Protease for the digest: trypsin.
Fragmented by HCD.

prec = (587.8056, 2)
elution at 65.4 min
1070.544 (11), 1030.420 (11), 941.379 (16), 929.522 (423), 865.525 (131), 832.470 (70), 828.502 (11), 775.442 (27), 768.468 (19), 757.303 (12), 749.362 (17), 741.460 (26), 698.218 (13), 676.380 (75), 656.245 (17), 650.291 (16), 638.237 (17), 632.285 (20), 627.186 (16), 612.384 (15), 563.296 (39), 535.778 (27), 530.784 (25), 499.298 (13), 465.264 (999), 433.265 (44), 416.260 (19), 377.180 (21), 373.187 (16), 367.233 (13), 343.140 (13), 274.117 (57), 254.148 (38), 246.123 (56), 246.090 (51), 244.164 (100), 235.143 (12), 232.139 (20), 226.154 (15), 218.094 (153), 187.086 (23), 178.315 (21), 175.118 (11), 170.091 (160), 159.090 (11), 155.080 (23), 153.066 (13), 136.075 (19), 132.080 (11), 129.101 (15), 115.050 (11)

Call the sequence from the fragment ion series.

The neutral mass calculated from the precursor m/z 587.8056 and charge 2+ is 1173.597 Da.

In the y series, reading runs from the C-terminus and begins at water plus a proton (19.018):
y1 175.118: +156.100 = R
y2 232.139: +57.021 = G
y4 416.260: +184.121 = possibly A + L/I (order not shown)
y5 563.296: +147.036 = M(+15.99)
y6 676.380: +113.084 = L/I
y7 775.442: +99.062 = V
y8 832.470: +57.028 = G
y9 929.522: +97.052 = P
Going from the last y ion to the whole peptide (MH+): 245.08 = possibly M + N (order not shown)

With a proton (1.007) as the starting point, the b ladder from the N-terminus reads:
b2 246.090: +245.083 = possibly M + N (order not shown)
b3 343.140: +97.050 = P

Combined: [245.083]PGVLM(ox)[184.121]GR. These steps give only the mass of each gap. Each L may be isoleucine.

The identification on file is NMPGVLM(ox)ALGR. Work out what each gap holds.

Gap 245.083 -> NM (245.083)
Gap 184.121 -> AL (184.121)
Peptide mass: 1173.600 Da (calculated).

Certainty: 0.99
Ion assignments: 155.080: int. PG, 175.118: y1, 218.094: a2, 232.139: y2, 246.090: b2, 254.148: int. PGV, 343.140: b3, 367.233: int. PGVL, 416.260: y4, 433.265: y9-CH4SO^2+, 465.264: y9^2+, 499.298: y5-CH4SO, 530.784: y10^2+, 563.296: y5, 612.384: y6-CH4SO, 676.380: y6, 768.468: y8-CH4SO, 775.442: y7, 832.470: y8, 865.525: y9-CH4SO, 929.522: y9